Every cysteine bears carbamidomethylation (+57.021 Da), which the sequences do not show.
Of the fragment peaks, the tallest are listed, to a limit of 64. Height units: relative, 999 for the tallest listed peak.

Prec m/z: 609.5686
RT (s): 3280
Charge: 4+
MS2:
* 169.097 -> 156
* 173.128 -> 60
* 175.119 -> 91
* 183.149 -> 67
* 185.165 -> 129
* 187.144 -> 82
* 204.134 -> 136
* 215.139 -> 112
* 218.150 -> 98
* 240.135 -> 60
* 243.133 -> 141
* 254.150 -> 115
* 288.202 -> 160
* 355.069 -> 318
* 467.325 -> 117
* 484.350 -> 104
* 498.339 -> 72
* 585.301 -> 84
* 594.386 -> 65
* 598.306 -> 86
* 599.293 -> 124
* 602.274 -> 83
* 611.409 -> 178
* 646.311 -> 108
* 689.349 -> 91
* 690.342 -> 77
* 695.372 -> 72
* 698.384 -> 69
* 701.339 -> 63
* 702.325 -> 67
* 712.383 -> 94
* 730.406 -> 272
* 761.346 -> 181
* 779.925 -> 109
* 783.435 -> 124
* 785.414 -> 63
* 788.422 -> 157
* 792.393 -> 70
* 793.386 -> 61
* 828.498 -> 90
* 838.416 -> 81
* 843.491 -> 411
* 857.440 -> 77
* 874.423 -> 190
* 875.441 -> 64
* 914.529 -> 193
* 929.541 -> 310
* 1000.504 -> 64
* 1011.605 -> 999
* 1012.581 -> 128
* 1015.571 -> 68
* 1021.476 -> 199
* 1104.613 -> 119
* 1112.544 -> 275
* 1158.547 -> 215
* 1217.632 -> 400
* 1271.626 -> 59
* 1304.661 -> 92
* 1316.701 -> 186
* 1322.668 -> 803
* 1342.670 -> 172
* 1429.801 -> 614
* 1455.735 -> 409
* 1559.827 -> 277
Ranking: {"DKGGINITNTVPLTHLDNDEIR": "90%"}
Modifications: none | Molecular formula: C103H171N31O37 | Matched intensity: 20% | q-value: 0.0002 | Residues the ladder does not order: D1-G3, G4-N6, T8-V11, P12-L13, T14-H15, N18-E20
Fragment assignments:
y1	175.12
y2	288.20
y5	646.31
y6	761.35
y7	874.42
y9	1112.54
y11	1322.67
y19+++	712.38
b6	585.30
b7	698.38
y11-H2O	1304.66

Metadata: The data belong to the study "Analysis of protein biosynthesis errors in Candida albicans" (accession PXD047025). Material from Candida albicans was analysed. Sample conditions: strain: T0; genotype: wild type; material: cells; medium: YPD; time: exponential phase (OD 1.0-1.5). The digest was prepared with trypsin. The instrument in this experiment was Q Exactive.